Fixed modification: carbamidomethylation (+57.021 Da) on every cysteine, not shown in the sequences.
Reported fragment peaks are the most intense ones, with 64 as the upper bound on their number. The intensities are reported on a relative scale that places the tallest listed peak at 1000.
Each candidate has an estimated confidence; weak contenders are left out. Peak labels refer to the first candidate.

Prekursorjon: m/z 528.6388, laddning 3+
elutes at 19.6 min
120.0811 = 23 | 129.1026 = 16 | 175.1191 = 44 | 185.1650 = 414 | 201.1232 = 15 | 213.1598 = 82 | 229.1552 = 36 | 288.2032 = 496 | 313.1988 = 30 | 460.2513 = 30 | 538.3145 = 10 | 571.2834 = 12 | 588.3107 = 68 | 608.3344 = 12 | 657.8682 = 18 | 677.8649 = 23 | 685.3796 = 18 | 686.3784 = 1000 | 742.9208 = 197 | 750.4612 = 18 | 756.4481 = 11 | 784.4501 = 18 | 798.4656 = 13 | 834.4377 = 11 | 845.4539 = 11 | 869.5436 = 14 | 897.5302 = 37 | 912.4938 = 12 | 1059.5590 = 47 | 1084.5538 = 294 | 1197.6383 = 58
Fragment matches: {"y1 +R": 175.1191, "y2 +I": 288.2032, "y4 +GD": 460.2513, "y5 +Q": 588.3107, "y9": 1059.5590, "y10++ +R": 608.3344, "y11++ +V": 657.8682, "y12++ +G": 686.3784, "y13++ +I": 742.9208, "b2 +VI": 213.1598, "b7": 750.4612, "b8 +F": 897.5302, "y5-NH3": 571.2834, "y12-NH3++": 677.8649, "a2": 185.1650, "internal-GVR": 313.1988, "imm(F)": 120.0811}
Likeliest peptide: VIGVRPQFVQGDIR
How sure: confident
PTMs: none | Molecular formula: C71H118N22O19 | Calculated monoisotopic mass: 1582.8944 Da | Explained intensity: 83% | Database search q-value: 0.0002 | Protein match: UDP-glucose 4-epimerase (VC_A0774, Q9KLH0) | Protein positions: 47-60 | Species: Vibrio cholerae | Observed mass: 1582.895 Da | Stretches of unproven order: P6-Q7, G11-D12

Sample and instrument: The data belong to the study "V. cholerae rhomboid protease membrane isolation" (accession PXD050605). This sample is of Vibrio cholerae O1 biovar El Tor str. N16961 origin. Experimental condition: strain: N16961; material: membrane fraction; fraction: gel band 10. Proteolysis: trypsin. Spectra from Orbitrap Fusion Lumos.